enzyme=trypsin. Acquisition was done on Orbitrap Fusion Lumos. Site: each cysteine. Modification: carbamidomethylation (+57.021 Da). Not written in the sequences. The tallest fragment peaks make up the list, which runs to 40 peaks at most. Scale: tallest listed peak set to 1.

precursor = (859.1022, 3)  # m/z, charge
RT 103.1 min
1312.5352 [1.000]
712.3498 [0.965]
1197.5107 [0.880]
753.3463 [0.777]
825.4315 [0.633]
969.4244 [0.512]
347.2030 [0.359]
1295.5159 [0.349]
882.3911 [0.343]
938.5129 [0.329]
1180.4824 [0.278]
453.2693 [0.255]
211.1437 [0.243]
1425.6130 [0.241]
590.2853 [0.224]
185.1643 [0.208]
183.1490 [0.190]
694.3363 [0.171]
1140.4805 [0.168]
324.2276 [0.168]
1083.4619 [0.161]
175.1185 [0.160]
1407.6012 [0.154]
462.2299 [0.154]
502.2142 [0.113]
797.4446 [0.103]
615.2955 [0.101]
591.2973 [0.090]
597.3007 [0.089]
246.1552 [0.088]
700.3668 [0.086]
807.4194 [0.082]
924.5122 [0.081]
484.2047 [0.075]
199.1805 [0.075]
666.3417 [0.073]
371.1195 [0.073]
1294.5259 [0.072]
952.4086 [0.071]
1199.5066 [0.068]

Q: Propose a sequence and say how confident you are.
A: {"LVPLLESGDIIIDGGNSEYQDTAR": "99%"}

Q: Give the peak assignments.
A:
- y12, 1312.5352
- y11, 1197.5107
- y6, 753.3463
- y8, 969.4244
- y3, 347.2030
- y12-NH3, 1295.5159
- y7, 882.3911
- y11-NH3, 1180.4824
- internal PLLE, 453.2693
- internal PL, 211.1437
- y13, 1425.6130
- y5, 590.2853
- a2, 185.1643
- internal PL-CO, 183.1490
- y10, 1140.4805
- internal PLL, 324.2276
- y9, 1083.4619
- y1, 175.1185
- y13-H2O, 1407.6012
- y4, 462.2299
- y2, 246.1552
- y12-H2O, 1294.5259
- y8-NH3, 952.4086